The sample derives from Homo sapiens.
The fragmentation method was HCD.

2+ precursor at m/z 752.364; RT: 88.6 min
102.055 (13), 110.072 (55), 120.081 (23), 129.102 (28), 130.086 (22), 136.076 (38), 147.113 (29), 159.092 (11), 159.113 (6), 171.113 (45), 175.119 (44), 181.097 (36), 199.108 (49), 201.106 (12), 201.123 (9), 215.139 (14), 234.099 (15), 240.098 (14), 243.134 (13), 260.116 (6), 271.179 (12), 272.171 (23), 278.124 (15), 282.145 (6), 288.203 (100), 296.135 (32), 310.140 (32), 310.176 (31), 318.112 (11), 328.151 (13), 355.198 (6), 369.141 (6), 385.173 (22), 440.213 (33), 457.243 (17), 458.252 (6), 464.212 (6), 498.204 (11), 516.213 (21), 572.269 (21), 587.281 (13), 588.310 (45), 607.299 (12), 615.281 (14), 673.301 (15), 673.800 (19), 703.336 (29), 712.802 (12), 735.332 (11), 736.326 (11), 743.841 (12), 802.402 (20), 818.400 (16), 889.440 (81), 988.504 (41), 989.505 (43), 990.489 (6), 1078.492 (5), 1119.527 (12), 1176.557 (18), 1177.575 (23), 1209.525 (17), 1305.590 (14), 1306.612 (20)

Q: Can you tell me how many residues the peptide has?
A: A total of 14 residues.

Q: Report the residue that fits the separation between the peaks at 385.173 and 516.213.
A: They sit 131.040 apart, and that matches methionine (M) (residue mass 131.040).

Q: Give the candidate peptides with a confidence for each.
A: PTEGMVSVDGQDIR, 99%

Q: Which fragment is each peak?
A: 288.203 [y2+]; 889.440 [y8+]; 199.108 [b2+]; 171.113 [a2+]; 588.310 [y5+]; 175.119 [y1+]; 989.505 [y9+ isotope]; 988.504 [y9+]; 181.097 [b2-H2O+]; 310.140 [b3-H2O+]; 703.336 [y6+]; 385.173 [b4+]; 516.213 [b5+]; 802.402 [y7+]; 1176.557 [y11+]; 615.281 [b6+]; 328.151 [b3+]; 102.055 [Imm-E]; 743.841 [parent-NH3++]; 271.179 [y2-NH3+]; 498.204 [b5-H2O+]; 318.112 [internal EGM]

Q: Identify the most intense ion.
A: The ion at m/z 288.203 is y2+, corresponding to the last 2 residues (IR), charge 1+.